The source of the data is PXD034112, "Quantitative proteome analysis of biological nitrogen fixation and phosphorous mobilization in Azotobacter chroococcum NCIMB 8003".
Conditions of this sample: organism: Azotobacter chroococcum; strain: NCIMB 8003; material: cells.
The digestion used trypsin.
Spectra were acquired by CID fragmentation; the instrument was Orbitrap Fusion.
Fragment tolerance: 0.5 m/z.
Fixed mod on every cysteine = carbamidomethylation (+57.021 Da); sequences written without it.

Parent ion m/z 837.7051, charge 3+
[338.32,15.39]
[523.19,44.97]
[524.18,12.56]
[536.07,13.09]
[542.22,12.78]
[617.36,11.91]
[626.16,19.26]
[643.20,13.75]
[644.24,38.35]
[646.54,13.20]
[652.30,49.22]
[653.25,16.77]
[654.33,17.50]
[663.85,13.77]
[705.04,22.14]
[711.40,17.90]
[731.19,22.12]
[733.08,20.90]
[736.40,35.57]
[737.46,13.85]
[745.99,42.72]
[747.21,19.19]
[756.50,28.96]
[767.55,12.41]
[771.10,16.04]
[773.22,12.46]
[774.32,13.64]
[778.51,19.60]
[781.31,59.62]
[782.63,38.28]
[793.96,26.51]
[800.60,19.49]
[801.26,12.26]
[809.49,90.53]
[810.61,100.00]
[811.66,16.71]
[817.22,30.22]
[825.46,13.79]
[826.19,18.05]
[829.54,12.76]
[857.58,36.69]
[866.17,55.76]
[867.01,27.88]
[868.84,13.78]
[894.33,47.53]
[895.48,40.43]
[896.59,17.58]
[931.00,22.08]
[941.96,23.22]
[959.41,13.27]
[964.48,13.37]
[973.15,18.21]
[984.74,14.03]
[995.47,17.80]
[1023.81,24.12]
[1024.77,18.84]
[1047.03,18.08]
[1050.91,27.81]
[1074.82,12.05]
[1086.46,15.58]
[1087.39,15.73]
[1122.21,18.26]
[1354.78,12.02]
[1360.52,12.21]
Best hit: LHICGNNPDCSGYEIEEGQYR (prob. 0.99)
Modified residues: only the fixed ones | Molecular formula: C104H155N31O38S2 | Backbone bonds with an ion: 7 of 20 | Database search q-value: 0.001
Assigned peaks: 338.32 (y2), 523.19 (y4), 652.30 (y5), 653.25 (y5 isotope), 654.33 (b12-H2O++), 745.99 (y12++), 781.31 (y6), 809.49 (b14++ or b7), 866.17 (b15++), 894.33 (y7), 1074.82 (y18++), 1087.39 (b19++)